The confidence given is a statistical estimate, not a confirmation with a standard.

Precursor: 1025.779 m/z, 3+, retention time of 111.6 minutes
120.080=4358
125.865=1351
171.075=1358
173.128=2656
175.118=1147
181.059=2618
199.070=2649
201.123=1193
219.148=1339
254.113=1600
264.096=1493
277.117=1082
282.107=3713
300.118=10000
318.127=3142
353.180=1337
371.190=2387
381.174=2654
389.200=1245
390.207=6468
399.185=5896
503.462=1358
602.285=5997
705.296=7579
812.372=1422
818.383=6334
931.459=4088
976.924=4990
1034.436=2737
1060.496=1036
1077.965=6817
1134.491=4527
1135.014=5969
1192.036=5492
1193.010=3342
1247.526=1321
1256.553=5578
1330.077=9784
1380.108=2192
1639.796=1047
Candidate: ESTVFEDLSDEAERDEYELLCPDNTR (99%)
Modified residues: none | Calculated monoisotopic mass: 3074.3299 Da | Intensity explained: 75% | Bonds covered: 16 of 25 | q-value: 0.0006 | Species: Homo sapiens | Neutral mass: 3074.315 Da | Residues the ladder does not order: E1-T3, E11-E13, R14-Y17, P22-D23, N24-T25
Fragment annotation: 175.118 [y1+], 390.207 [y3+], 602.285 [y5+], 705.296 [y6+], 818.383 [y7+], 931.459 [y8+], 1060.496 [y9+], 812.372 [y13++], 976.924 [y16++], 1034.436 [y17++], 1077.965 [y18++], 1134.491 [y19++], 1192.036 [y20++], 1256.553 [y21++], 1330.077 [y22++], 318.127 [b3+], 1247.526 [y21-H2O++], 199.070 [b2-H2O+], 300.118 [b3-H2O+], 399.185 [b4-H2O+], 173.128 [int TV-CO], 201.123 [int TV], 277.117 [int FE], 120.080 [immonium F]

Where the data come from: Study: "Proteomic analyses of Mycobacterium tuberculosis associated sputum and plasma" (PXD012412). The study's record names Mycobacterium tuberculosis and Homo sapiens. The protein sample was treated with trypsin for digestion. Instrument: Q Exactive, HCD.